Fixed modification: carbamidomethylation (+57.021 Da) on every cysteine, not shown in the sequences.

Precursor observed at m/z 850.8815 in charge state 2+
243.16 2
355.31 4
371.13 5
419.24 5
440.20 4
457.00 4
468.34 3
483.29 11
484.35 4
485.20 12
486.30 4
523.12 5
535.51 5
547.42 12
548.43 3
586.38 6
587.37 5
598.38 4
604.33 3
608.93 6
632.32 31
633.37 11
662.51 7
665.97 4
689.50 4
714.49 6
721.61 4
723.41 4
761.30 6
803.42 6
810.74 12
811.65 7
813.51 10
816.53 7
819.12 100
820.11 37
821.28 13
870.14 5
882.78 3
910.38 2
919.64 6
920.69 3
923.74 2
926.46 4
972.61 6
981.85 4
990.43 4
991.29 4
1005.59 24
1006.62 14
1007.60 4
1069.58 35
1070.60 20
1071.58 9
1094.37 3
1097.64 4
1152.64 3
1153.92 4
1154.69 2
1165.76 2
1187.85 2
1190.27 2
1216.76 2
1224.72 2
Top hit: [Gln->pyro-Glu]-QMQNFPFYDKPM[Oxidation]R
Conf.: almost certain, 99%
Molecular formula: C77H109N19O21S2
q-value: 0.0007
Measured neutral mass: 1699.748 Da
Fragment assignments:
243.16  b2
371.13  b3
419.24  y3
468.34  b4-NH3
485.20  b4
486.30  b4 iso1
535.51  y8++
547.42  y4
548.43  y4 iso1
604.33  a5
608.93  y9++
632.32  b5
633.37  b5 iso1
662.51  y5
665.97  y10++
972.61  y7
1069.58  y8
1070.60  y8 iso1
1216.76  y9

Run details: Organism of origin: Arabidopsis thaliana. Proteins were proteolysed with trypsin. Recorded on LTQ Orbitrap Velos. Fragment tolerance: 0.5 m/z.